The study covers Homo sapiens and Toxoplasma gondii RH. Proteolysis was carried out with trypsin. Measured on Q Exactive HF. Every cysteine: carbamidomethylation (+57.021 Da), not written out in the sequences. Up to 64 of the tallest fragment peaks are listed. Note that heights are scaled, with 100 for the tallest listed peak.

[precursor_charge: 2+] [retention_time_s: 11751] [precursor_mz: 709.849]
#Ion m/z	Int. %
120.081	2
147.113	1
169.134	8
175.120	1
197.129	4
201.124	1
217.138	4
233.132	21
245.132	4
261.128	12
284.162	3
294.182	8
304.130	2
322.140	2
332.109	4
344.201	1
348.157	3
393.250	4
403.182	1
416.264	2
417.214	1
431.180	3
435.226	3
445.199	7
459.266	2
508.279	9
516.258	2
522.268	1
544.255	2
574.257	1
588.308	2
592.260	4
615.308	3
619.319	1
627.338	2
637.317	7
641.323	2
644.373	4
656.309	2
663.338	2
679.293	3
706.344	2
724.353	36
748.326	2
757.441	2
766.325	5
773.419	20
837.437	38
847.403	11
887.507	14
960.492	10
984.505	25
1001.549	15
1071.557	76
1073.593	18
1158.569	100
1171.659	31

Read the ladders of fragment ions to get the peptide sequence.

The 2+ precursor at m/z 709.849 corresponds to a neutral mass of 1417.683 Da.

The y series is read from the C-terminus and starts from water plus a proton (19.018):
y1 147.113: +128.095 = K
y2 294.182: +147.069 = F
y3 393.250: +99.068 = V
y4 508.279: +115.029 = D
y5 637.317: +129.038 = E
y6 724.353: +87.036 = S
y7 837.437: +113.084 = L/I
y8 984.505: +147.068 = F
y10 1158.569: +174.064 = tentatively S + S
Subtract the last y ion from the whole peptide (MH+): 260.12 = maybe L/I + M(+15.99), or P + Y; order not shown

Reading from the N-terminal end, the b series starts at a proton (1.007):
b2 261.128: +260.121 = maybe L/I + M(+15.99), or P + Y; order not shown
b3 348.157: +87.029 = S

Joining the ladders at b 348.157 and y 984.505: 87.04 = S

These singly charged ions give only part of the sequence: [260.121 Da]SSFLSEDVFK. L is written for L/I.

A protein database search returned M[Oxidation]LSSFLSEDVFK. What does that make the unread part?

M[Oxidation]L accounts for the 260.121 gap (calc. 260.119).
The peptide's calculated mass is 1417.680 Da.

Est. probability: 99%
Explained peaks: 120.081 [imm. F], 147.113 [y1], 197.129 [b2-CH4SO], 201.124 [internal LS], 233.132 [a2], 261.128 [b2], 284.162 [b3-CH4SO], 294.182 [y2], 304.130 [internal SSF-H2O], 322.140 [internal SSF], 332.109 [internal SED], 348.157 [b3], 393.250 [y3], 431.180 [internal SEDV], 435.226 [internal LSSF], 508.279 [y4], 637.317 [y5], 706.344 [y6-H2O], 724.353 [y6], 837.437 [y7], 984.505 [y8], 1158.569 [y10]